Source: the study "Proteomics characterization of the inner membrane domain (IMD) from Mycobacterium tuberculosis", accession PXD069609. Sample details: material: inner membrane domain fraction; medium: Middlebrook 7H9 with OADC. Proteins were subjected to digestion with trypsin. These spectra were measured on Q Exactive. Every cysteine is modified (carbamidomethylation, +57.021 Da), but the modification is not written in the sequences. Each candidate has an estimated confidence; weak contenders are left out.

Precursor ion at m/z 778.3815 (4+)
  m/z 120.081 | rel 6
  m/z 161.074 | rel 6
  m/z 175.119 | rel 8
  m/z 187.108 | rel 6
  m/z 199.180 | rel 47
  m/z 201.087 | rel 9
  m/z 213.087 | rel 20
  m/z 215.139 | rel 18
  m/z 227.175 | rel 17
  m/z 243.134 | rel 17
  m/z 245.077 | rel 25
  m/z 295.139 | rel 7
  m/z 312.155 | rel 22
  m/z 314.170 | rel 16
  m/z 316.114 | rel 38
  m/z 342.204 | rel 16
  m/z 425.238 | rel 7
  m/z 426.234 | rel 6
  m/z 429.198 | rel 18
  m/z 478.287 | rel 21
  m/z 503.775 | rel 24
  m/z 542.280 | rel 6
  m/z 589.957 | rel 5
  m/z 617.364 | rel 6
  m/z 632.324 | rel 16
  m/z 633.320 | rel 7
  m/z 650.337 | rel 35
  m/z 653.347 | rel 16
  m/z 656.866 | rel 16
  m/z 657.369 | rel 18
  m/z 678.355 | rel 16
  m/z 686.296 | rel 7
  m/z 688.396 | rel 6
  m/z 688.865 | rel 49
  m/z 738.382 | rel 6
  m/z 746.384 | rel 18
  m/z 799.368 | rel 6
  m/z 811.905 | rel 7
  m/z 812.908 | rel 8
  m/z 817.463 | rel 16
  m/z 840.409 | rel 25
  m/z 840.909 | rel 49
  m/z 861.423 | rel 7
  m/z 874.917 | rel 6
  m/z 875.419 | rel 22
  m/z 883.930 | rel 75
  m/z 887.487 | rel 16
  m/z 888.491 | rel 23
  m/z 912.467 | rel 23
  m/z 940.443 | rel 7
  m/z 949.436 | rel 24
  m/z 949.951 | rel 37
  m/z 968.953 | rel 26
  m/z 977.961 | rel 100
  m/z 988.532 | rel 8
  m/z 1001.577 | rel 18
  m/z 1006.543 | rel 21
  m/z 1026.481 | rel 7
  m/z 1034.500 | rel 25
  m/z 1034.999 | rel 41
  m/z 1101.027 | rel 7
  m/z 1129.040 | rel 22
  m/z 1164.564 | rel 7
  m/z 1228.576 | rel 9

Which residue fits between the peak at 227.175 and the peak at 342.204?
Between the peaks lies a gap of 115.029, matching aspartate (D), for which the residue mass is 115.027.

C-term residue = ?
The residue is arginine (R).

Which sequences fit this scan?
LLDEALEAGMLGMSGMDAAIDKLDGDRFR
Match probability: 0.99

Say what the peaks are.
120.08 imm. F, 175.12 y1, 199.18 a2, 201.09 internal EA, 215.14 internal LE-CO, 227.18 b2, 243.13 internal LE, 245.08 internal DE, 314.17 internal EAL, 316.11 internal DEA, 342.20 b3, 429.20 internal LDEA, 478.29 y3, 503.78 y8²⁺, 542.28 b5, 632.32 y5-H2O, 633.32 y5-H2O 13C, 650.34 y5, 653.35 y11²⁺, 688.87 y12²⁺, 746.38 y13²⁺, 811.91 y14²⁺, 840.41 y15²⁺, 840.91 y15²⁺ 13C, 861.42 y7-NH3, 874.92 y16-H2O²⁺, 875.42 y16-NH3²⁺, 883.93 y16²⁺, 912.47 b9, 940.44 y17-H2O²⁺, 949.44 y17²⁺, 949.95 y17²⁺ 13C, 968.95 y18-H2O²⁺, 977.96 y18²⁺, 988.53 y8-H2O, 1006.54 y8, 1034.50 y19²⁺, 1035.00 y19²⁺ 13C, 1164.56 b23-H2O²⁺, 1228.58 y23²⁺

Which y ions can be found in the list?
y1, y3, y5, y8, y11, y12, y13, y14, y15, y16, y17, y18, y19 and y23.

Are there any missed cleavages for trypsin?
2 altogether: after K22 and R27.

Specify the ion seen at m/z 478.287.
That peak, m/z 478.287, is y3: the last 3 residues (RFR), charge 1+.